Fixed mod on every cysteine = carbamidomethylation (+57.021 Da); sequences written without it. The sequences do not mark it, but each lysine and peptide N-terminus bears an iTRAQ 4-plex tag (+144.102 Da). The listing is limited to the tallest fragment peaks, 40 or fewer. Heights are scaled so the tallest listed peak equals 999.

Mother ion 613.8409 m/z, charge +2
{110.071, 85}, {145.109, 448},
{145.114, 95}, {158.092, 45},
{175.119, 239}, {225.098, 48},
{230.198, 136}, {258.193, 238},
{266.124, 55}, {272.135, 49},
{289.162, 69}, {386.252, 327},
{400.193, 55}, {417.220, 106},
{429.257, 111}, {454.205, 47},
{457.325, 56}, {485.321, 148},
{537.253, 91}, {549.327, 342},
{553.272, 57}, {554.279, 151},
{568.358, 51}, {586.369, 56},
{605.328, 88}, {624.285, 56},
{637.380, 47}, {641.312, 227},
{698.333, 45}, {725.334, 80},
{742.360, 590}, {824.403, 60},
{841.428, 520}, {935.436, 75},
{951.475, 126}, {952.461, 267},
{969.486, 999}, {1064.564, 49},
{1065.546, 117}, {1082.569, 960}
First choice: IQVTSHQNR - confident, 99%
PTMs: only the fixed ones | Chemical formula: C48[13C]3H87N18[15N]O16 | Calculated mass: 1225.6649 Da | Precursor error: +1.9 ppm | Explained intensity: 74% | Taxon: Mus musculus | Measured neutral mass: 1225.667 Da | Order not fixed by the main ion series: none
Labelled peaks: y8 = 969.49, y6 = 742.36, y7 = 841.43, tag ion = 145.11, b2 = 386.25, y8-NH3 = 952.46, y1 = 175.12, b1 = 258.19, y5 = 641.31, y4 = 554.28, b3 = 485.32, a1 = 230.20, y8-H2O = 951.48, y3 = 417.22, y4-NH3 = 537.25, p-NH3 2+ = 605.33, imm H = 110.07, y6-NH3 = 725.33, y2 = 289.16, y7-NH3 = 824.40, b4 = 586.37, a3 = 457.33, y5-NH3 = 624.29, int HQ = 266.12, y3-NH3 = 400.19, b4-H2O = 568.36, y2-NH3 = 272.14, int SH = 225.10, int TSHQ = 454.21, y1-NH3 = 158.09

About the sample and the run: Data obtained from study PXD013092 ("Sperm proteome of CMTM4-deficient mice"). The sample comes from Mus musculus. Conditions of this sample: material: sperm; itraq mix: Cmtm4 knockout and wild type. For digestion, trypsin was used. Note that the instrument was Q Exactive.